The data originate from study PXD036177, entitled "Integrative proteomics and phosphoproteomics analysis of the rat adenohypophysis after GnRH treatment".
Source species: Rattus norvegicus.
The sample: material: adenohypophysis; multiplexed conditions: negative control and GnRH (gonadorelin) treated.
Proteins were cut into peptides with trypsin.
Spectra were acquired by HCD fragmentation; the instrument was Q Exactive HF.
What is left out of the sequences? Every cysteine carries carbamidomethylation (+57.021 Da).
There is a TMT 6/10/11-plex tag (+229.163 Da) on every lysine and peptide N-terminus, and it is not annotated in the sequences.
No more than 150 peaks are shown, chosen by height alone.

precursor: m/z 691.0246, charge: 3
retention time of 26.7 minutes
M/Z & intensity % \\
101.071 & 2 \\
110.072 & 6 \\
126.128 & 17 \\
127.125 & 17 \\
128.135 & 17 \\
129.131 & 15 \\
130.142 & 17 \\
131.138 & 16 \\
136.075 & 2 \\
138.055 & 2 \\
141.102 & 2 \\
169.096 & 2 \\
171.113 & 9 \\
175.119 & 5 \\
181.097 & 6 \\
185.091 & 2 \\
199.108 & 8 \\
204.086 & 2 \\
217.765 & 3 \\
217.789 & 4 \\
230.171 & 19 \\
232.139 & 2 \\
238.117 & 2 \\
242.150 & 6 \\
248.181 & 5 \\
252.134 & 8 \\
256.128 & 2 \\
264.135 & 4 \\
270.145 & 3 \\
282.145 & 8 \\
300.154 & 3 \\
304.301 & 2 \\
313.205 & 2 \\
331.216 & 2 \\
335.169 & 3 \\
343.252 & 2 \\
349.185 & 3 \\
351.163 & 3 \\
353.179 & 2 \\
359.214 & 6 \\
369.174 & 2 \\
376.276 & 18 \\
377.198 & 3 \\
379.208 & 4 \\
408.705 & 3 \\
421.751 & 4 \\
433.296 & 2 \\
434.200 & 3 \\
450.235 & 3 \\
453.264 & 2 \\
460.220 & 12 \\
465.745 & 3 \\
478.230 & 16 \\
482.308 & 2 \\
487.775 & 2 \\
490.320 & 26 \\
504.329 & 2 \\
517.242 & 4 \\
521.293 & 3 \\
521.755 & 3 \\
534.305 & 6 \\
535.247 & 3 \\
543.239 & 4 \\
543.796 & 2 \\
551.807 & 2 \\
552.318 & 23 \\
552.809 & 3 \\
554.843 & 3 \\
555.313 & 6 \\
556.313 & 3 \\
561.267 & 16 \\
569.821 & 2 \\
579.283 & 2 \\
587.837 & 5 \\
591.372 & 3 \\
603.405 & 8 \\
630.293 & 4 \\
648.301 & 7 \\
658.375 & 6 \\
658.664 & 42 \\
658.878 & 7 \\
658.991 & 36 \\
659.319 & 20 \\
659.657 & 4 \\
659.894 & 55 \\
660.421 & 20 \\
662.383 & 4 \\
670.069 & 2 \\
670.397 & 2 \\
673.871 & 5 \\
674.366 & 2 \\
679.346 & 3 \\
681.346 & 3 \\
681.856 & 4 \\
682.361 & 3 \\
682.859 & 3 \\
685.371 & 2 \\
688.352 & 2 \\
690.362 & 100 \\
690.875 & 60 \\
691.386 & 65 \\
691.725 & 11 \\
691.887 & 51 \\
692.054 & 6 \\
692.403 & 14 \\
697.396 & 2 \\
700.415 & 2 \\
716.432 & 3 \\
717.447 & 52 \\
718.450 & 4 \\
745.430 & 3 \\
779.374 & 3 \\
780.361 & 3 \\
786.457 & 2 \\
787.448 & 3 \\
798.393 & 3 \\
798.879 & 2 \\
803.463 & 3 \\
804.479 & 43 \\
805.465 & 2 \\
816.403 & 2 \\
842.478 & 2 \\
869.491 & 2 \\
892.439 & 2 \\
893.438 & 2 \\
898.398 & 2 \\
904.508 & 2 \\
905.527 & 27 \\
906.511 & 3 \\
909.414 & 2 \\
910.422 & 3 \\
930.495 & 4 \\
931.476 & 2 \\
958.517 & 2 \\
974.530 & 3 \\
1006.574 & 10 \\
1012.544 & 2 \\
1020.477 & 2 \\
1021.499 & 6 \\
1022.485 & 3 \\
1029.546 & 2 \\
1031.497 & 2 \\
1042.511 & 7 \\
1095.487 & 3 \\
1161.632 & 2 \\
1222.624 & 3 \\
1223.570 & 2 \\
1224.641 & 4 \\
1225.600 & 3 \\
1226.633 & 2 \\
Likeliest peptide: HTGYLEVPEHSQAAFR
ID confidence: 90%
Not ruled out: n/a
Mods: only the fixed ones; Molecular formula: C90[13C]4H140N25[15N]O27; Mass error: +1.6 ppm; Taxon: Rattus norvegicus; Precursor neutral mass: 2070.052 Da
Annotation: 101.071: immonium Q, 110.072: immonium H, 126.128: reporter ion, 127.125: reporter ion, 128.135: reporter ion, 129.131: reporter ion, 130.142: reporter ion, 131.138: reporter ion, 136.075: immonium Y, 175.119: y1, 230.171: intact tag, 408.705: y7(2+), 465.745: b6(2+), 521.755: y9(2+), 679.346: y6, 688.352: b4, 798.393: y7-H2O, 816.403: y7, 930.495: b6, 1029.546: b7, 1042.511: y9